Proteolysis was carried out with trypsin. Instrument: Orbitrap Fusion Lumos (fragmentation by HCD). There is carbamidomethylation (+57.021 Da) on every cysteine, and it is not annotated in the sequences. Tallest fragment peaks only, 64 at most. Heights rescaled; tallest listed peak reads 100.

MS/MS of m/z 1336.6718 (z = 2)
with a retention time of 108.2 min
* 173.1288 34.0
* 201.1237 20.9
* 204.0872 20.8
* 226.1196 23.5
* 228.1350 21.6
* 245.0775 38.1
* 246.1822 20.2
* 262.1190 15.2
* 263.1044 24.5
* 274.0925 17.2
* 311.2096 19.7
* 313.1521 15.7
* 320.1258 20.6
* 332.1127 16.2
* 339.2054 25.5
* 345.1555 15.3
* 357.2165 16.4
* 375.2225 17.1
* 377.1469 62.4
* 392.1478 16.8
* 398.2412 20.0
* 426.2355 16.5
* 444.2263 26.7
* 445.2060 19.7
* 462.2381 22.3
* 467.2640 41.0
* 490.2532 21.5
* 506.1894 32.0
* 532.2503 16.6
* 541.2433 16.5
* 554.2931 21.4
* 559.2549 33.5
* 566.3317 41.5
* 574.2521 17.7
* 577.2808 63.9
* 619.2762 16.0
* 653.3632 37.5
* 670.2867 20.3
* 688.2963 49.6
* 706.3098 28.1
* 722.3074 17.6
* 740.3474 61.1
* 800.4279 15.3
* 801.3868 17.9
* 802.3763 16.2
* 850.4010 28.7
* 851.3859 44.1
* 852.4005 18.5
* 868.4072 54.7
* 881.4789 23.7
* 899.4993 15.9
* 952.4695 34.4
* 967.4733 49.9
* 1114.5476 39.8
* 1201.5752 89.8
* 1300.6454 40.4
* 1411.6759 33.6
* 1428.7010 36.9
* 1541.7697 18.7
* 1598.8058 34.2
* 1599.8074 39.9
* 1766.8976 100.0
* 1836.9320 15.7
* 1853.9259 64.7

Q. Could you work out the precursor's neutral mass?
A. Take the m/z, subtract 1.00728, multiply what remains by 2, and you get 2671.329 Da.

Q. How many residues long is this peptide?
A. The peptide has 25 residues.

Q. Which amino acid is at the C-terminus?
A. K = lysine.

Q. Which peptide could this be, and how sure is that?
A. TVGGFDEISPAGIQVSFVQYSDEVK
P(correct): 0.90

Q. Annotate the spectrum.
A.
* 173.1288 = a2
* 201.1237 = b2
* 226.1196 = int PAG
* 228.1350 = int QV
* 245.0775 = int DE
* 246.1822 = y2
* 262.1190 = int GGF
* 263.1044 = int FD
* 313.1521 = int SPAG
* 320.1258 = int GFD
* 339.2054 = int PAGI
* 357.2165 = y3-H2O
* 375.2225 = y3
* 377.1469 = int GGFD
* 392.1478 = int FDE
* 398.2412 = int GIQV
* 444.2263 = b5-H2O
* 462.2381 = b5
* 467.2640 = int PAGIQ
* 490.2532 = y4
* 559.2549 = b6-H2O
* 566.3317 = int PAGIQV
* 577.2808 = y5
* 688.2963 = b7-H2O
* 706.3098 = b7
* 740.3474 = y6
* 801.3868 = b8-H2O
* 850.4010 = y7-H2O
* 851.3859 = y7-NH3
* 868.4072 = y7
* 967.4733 = y8
* 1114.5476 = y9
* 1201.5752 = y10
* 1300.6454 = y11
* 1411.6759 = y12-NH3
* 1428.7010 = y12
* 1541.7697 = y13
* 1598.8058 = y14
* 1599.8074 = y14 13C
* 1766.8976 = y16
* 1853.9259 = y17

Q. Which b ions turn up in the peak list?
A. b2, b5 and b7.

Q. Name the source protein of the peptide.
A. Collagen alpha-1(XII) chain (COL12A1, Q99715), residues 2349 to 2373.